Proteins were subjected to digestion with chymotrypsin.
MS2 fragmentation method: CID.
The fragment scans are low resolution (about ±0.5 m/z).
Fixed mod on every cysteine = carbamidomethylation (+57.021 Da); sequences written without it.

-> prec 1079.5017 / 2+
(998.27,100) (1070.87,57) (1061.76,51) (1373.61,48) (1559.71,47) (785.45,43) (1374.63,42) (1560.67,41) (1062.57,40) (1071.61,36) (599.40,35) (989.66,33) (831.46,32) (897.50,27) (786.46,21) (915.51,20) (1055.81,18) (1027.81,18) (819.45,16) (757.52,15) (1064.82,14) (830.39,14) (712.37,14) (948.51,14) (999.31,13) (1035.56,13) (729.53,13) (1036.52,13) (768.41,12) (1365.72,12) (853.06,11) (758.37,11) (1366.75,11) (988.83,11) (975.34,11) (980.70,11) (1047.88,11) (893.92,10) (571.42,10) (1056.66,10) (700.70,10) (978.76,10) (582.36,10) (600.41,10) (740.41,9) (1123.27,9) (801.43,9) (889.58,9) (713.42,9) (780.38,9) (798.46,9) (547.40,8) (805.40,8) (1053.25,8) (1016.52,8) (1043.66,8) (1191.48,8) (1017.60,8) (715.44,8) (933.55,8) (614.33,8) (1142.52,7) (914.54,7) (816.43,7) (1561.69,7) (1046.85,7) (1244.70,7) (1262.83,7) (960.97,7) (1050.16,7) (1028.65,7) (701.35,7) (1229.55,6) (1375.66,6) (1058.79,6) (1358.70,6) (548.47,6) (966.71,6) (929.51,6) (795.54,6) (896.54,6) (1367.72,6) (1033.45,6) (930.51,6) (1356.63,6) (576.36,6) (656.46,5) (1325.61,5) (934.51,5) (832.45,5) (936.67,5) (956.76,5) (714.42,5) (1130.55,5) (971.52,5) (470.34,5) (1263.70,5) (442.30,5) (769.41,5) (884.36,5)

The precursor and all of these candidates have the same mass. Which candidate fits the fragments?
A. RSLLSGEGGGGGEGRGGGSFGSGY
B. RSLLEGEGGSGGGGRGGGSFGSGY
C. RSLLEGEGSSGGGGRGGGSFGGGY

The answer is C, RSLLEGEGSSGGGGRGGGSFGGGY. Match counts for b and y ions: 11 for A, 11 for B and 24 for C.

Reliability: secure
What each peak is:
* 442.30 = a4
* 470.34 = b4
* 571.42 = a5
* 582.36 = b5-NH3
* 599.40 = b5
* 600.41 = b5 13C
* 656.46 = b6
* 701.35 = y8
* 729.53 = b16++
* 740.41 = y9-H2O
* 757.52 = a7
* 768.41 = b7-NH3
* 769.41 = b7-NH3 13C
* 780.38 = y19++
* 785.45 = b7
* 786.46 = b7 13C
* 896.54 = y10-H2O
* 897.50 = y10-NH3
* 914.54 = y10
* 929.51 = b9
* 971.52 = y11
* 1016.52 = b10
* 1070.87 = p-H2O++
* 1130.55 = b12
* 1142.52 = y14
* 1229.55 = y15
* 1244.70 = b14
* 1356.63 = y17-NH3
* 1373.61 = y17
* 1374.63 = y17 13C
* 1559.71 = y19
* 1560.67 = y19 13C